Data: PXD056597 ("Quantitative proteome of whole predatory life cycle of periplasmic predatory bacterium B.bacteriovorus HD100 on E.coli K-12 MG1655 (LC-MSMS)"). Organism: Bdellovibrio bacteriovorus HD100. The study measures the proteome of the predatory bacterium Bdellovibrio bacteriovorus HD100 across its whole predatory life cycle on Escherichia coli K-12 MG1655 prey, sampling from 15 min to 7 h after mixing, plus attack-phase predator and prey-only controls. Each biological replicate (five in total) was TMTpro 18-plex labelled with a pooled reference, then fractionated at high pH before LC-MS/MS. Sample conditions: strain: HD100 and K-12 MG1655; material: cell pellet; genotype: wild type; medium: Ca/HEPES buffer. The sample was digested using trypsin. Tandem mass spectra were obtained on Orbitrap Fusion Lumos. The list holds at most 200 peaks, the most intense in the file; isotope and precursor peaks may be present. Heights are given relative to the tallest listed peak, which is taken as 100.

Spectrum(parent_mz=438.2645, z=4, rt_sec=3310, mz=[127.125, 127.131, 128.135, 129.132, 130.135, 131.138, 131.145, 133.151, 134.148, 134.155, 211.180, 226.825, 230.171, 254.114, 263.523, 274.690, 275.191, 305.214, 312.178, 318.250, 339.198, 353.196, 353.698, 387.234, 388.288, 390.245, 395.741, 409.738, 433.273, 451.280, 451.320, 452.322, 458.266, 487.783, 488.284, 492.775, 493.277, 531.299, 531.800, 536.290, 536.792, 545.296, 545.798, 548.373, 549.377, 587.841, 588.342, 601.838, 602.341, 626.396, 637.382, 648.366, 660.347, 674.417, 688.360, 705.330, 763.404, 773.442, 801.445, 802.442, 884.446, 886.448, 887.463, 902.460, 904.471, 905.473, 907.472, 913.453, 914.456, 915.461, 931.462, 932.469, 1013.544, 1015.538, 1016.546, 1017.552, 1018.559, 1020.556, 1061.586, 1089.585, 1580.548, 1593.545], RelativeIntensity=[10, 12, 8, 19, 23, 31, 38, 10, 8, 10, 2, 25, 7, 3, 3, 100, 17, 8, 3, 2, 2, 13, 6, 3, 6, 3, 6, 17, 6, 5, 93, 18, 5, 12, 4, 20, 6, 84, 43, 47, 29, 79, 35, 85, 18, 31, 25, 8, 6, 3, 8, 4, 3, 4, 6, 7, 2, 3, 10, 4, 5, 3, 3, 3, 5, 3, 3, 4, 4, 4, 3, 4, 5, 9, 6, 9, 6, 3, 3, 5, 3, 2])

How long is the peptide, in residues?
10 amino acid residues.

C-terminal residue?
The residue is lysine (K).

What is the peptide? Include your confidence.
  [+304.2071]-EDRLPSSLPK[+304.2071] - 98%

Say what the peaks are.
reporter 127.125, reporter 127.131, reporter 128.135, reporter 129.132, reporter 130.135, reporter 131.138, reporter 131.145, reporter 133.151, reporter 134.148, reporter 134.155, y2(2+) 274.690, y2(2+)+i 275.191, intact tag 305.214, b3(2+) 353.196, b3(2+)+i 353.698, b4(2+) 409.738, y1 451.320, y1+i 452.322, b5(2+) 458.266, b6-H2O(2+) 492.775, b6-H2O(2+)+i 493.277, b7-H2O(2+) 536.290, b7-H2O(2+)+i 536.792, b7(2+) 545.296, b7(2+)+i 545.798, y2 548.373, y2+i 549.377, b8(2+) 601.838, b8(2+)+i 602.341, b3-NH3 688.360, b4-NH3 801.445, b4-NH3+i 802.442, a7 1061.586, b7 1089.585

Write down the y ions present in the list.
y1 and y2.

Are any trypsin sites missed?
It contains 1, located after R3.

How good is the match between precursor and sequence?
The calculated value is m/z 438.2643, and the resulting error is +0.4 ppm.